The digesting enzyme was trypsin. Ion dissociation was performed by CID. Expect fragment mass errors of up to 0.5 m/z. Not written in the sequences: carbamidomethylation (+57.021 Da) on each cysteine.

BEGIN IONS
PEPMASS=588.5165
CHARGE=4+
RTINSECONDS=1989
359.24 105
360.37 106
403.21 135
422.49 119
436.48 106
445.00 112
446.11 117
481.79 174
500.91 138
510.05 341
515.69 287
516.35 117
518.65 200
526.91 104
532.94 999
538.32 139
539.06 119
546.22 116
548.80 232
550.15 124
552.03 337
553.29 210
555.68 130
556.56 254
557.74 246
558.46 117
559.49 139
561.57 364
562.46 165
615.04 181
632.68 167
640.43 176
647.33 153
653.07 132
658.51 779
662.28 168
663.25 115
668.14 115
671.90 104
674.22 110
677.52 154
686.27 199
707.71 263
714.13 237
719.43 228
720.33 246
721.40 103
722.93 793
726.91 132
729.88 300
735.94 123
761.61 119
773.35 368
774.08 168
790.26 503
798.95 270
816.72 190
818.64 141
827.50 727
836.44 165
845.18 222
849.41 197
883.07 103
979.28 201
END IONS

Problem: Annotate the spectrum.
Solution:
y4 403.21
y7 +GME 720.33
y8 +E 849.41
y11++ +EHL 615.04
y12++ +S 658.51
y13++ +E 722.93
y14++ +T 773.35
b3 +KMV 359.24
b4 +S 446.11
b6 +SE 662.28
b7 +G 719.43
b7++ 360.37
b15++ or y15++ 816.72
y7 isotope 721.40

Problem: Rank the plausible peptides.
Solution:
1. KMVSSEGSTESEHLEGMEAGQK: 99%

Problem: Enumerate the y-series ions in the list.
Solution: y4, y7, y8, y11, y12, y13 and y14.

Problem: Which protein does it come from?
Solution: Liprin-alpha-2 (Ppfia2, Q8BSS9, Mus musculus), residues 229 to 250.

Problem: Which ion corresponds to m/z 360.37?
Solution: The ion b7++ gives the peak at m/z 360.37; it corresponds to the first 7 residues (KMVSSEG), charge 2+.